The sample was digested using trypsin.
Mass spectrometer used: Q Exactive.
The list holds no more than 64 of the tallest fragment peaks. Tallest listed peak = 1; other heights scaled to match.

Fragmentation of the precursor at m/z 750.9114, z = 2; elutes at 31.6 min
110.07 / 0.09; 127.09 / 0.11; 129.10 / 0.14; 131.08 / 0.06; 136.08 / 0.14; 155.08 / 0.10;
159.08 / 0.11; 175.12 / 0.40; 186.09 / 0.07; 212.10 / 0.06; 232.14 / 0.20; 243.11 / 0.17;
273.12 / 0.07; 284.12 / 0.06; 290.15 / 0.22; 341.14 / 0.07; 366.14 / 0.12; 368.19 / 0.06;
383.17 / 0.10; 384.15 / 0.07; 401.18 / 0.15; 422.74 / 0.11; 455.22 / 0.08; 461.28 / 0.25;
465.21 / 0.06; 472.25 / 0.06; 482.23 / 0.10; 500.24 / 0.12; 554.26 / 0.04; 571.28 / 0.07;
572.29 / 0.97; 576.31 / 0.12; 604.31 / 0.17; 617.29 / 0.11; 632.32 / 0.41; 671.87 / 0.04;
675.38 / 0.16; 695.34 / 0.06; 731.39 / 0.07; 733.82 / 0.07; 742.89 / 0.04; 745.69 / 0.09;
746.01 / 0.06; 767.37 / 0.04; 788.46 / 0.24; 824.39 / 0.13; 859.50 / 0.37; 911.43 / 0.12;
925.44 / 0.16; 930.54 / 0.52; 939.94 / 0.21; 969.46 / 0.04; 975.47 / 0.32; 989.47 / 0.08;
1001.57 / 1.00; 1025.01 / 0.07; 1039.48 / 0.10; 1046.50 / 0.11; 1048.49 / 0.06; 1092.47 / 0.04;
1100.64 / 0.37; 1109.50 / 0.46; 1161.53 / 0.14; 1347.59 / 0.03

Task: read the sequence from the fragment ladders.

Precursor at m/z 750.9114 and 2+, hence neutral mass 1499.808 Da.

Stepping through the y ions from the C-terminus, beginning from water plus a proton (19.018):
y1 175.12: +156.10 = R
y(n) 461.28: +286.16 = unidentified residues
y(n) 576.31: +115.03 = D
y(n) 675.38: +99.07 = V
y(n) 788.46: +113.08 = L/I
y(n) 859.50: +71.04 = A
y(n) 930.54: +71.04 = A
y(n) 1001.57: +71.03 = A
y(n) 1100.64: +99.07 = V
Mass difference, last y ion to MH+: 400.18 = unidentified residues

The b-ion series, read from the N-terminus, with a start of 1.007 (one proton):
b2 159.08: +158.07 = tentatively A + S, or G + T, order unknown
b(n) 273.12: +114.04 = a gap consistent with N, or G + G
b(n) 401.18: +128.06 = Q
b(n) 500.24: +99.06 = V
b(n) 571.28: +71.04 = A

Sequence with mass gaps: <gap 158.07><gap 114.04>QVAAALVD<gap 286.16>R. Mass does not tell L from I, so L stands for either.

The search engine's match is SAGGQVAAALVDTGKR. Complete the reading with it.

158.07 Da is SA, whose residues add up to 158.069.
114.04 Da is GG, whose residues add up to 114.043.
286.16 Da is TGK, whose residues add up to 286.164.
The peptide's calculated mass is 1499.806 Da.

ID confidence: secure, 99%
Annotated peaks: y10 at 1001.57 | y9 at 930.54 | y1 at 175.12 | y11 at 1100.64 | y8 at 859.50 | y4 at 461.28 | y7 at 788.46 | int(GGQ) at 243.11 | y6 at 675.38 | b5 at 401.18 | y5 at 576.31 | b6 at 500.24 | b2 at 159.08 | b6-H2O at 482.23 | b5-H2O at 383.17 | int(GQ) at 186.09 | b7 at 571.28 | b4 at 273.12 | b5-NH3 at 384.15 | a6 at 472.25 | a2 at 131.08 | b9-H2O at 695.34 | y14^2 at 671.87 | b7-NH3 at 554.26